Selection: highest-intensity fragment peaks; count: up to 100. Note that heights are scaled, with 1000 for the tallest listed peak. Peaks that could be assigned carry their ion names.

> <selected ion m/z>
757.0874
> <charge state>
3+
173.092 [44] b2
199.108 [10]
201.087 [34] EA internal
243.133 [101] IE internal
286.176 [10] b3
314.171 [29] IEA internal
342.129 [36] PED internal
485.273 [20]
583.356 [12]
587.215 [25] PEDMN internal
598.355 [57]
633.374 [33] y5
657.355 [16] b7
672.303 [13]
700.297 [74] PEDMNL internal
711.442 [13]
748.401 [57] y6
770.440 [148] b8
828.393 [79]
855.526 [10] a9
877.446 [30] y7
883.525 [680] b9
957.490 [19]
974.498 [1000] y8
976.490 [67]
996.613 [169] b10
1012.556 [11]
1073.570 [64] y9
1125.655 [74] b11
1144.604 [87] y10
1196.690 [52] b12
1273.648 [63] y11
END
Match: TALKGADLLIEAVPEDMNLKK, 0.99
PTMs: none | Explained intensity: 90% | Source protein: Hydroxyacyl-CoA dehydrogenase (NVIE_010920, A0A060HP25) | Organism: Nitrososphaera viennensis

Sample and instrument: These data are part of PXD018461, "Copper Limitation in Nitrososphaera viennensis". The biological material was derived from Nitrososphaera viennensis EN76. enzyme=trypsin. Run on Q Exactive Plus. Multiply charged fragments may be listed at their singly charged m/z, since the data were charge-deconvoluted.